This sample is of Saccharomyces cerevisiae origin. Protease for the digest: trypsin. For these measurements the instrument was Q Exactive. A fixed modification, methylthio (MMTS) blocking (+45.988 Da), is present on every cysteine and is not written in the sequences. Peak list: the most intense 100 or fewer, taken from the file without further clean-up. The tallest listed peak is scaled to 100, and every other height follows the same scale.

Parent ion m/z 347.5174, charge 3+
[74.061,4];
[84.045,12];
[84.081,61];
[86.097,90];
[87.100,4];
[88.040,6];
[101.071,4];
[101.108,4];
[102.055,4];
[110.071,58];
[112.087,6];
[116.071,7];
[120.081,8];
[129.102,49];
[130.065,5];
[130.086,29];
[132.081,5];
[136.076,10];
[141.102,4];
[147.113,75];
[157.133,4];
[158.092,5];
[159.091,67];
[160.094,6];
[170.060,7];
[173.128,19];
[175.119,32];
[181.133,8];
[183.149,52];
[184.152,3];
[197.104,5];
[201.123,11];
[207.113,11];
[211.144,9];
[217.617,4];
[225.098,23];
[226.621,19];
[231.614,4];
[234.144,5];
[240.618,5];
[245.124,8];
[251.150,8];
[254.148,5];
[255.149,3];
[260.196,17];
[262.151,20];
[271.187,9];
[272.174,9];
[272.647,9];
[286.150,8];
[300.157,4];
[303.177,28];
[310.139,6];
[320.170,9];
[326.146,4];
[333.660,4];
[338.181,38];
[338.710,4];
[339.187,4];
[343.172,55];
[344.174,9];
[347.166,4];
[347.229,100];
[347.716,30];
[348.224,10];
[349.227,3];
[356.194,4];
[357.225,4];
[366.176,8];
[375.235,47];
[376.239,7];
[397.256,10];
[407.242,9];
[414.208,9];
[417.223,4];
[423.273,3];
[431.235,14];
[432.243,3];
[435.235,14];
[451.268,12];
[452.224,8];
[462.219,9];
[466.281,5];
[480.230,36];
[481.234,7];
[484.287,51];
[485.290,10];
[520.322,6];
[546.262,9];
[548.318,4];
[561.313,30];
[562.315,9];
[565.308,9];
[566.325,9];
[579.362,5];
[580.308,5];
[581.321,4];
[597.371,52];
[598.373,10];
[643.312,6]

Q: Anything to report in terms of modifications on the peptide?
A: None.

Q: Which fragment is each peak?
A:
- y1, 175.119
- y2, 262.151
- y3, 375.235
- y4, 561.313
- b3, 343.172
- b4, 480.230
- b4^2, 240.618
- b5^2, 333.660
- y1-17, 158.092
- y2-17, 245.124
- y3-18, 357.225
- y4-17^2, 272.647
- b3-17, 326.146
- b4-18, 462.219
- b4-18^2, 231.614
- imm. L/I, 86.097
- imm. D, 88.040
- imm. H, 110.071
- imm. R-17, 112.087
- imm. W, 159.091
- imm. L/I+i, 87.100
- imm. W+i, 160.094
- b3+i, 344.174
- y3+i, 376.239
- b4+i, 481.234
- y4+i, 562.315

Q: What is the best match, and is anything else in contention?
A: RADHWISR [near certain, 99%]

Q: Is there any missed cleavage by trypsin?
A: The enzyme failed to cut after R1, giving a count of 1.